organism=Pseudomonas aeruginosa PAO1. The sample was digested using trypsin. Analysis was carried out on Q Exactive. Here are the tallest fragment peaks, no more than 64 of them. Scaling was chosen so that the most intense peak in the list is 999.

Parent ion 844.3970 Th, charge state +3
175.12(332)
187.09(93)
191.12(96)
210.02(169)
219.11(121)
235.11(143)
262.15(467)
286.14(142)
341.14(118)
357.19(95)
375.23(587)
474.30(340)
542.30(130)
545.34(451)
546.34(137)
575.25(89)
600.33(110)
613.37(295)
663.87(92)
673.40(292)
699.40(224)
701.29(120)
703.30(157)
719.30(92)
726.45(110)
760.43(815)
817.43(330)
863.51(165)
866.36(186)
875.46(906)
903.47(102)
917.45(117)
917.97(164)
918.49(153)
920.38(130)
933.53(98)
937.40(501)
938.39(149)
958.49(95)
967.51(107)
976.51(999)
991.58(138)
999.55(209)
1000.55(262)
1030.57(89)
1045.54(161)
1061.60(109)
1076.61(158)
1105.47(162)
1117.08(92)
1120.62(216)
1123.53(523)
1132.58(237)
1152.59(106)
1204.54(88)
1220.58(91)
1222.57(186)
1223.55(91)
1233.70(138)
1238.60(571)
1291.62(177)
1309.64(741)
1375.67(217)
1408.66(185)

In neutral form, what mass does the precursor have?
2530.169 Da, found by subtracting 1.00728 from the m/z and multiplying the difference by 3.

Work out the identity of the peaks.
175.12 -> y1 +R, 262.15 -> y2 +S, 375.23 -> y3 +I, 474.30 -> y4 +V, 545.34 -> y5 +A, 673.40 -> y6 +Q, 760.43 -> y7 +S, 875.46 -> y8 +D, 976.51 -> y9 +T, 1238.60 -> y11 +DF, 1309.64 -> y12 +A, 219.11 -> b2 +FA, 575.25 -> b6, 703.30 -> b7 +Q, 866.36 -> b8 +Y, 937.40 -> b9 +A, 958.49 -> y9-H2O, 1220.58 -> y11-H2O, 1291.62 -> y12-H2O, 920.38 -> b9-NH3, 1105.47 -> b10-H2O, 1204.54 -> b11-H2O, 191.12 -> a2, 235.11 -> int YA, 286.14 -> int VAD, 341.14 -> int PDQ, 357.19 -> int AWV

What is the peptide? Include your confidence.
* FASGPDQYAWVADFTDSQAVISR, probability 99%

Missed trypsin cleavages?
There are none.